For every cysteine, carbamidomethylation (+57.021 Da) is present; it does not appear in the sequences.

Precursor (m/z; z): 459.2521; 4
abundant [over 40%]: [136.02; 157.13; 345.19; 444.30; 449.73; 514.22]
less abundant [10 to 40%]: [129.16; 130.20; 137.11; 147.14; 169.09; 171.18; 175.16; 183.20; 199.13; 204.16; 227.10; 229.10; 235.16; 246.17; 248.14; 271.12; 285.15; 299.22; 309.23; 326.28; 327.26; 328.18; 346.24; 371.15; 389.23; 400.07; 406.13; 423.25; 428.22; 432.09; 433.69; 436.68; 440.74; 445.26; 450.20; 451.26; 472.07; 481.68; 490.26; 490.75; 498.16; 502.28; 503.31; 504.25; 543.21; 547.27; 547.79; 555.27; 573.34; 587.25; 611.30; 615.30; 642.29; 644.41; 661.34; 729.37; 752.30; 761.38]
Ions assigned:
175.16,y1 +R
246.17,y2 +A
345.19,y3 +V
444.30,y4 +V
573.34,y5 +E
644.41,y6 +A
235.16,b2 +HP
752.30,b6
490.75,b8^2 +LD
547.27,b9^2 +L
157.13,y1-H2O
229.10,y2-NH3
327.26,y3-H2O
136.02,Imm-Y
445.26,y4 13C
Assignment: HPEYKPLDLPAEVVAR
Match probability: 99%
Not ruled out: -
Mods: none
Monoisotopic mass: 1832.9785 Da
Precursor error: +0.4 ppm
Bond coverage: 10 of 15
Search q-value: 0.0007
Protein's organism: Trichodesmium erythraeum
Measured neutral mass: 1832.979 Da

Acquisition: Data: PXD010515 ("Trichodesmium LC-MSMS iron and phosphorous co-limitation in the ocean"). The specimen is from Trichodesmium erythraeum IMS101. Sample details: strain: IMS101. The peptides result from digestion with trypsin. Instrument = Orbitrap Fusion. Fragment m/z values are accurate only to about 0.5.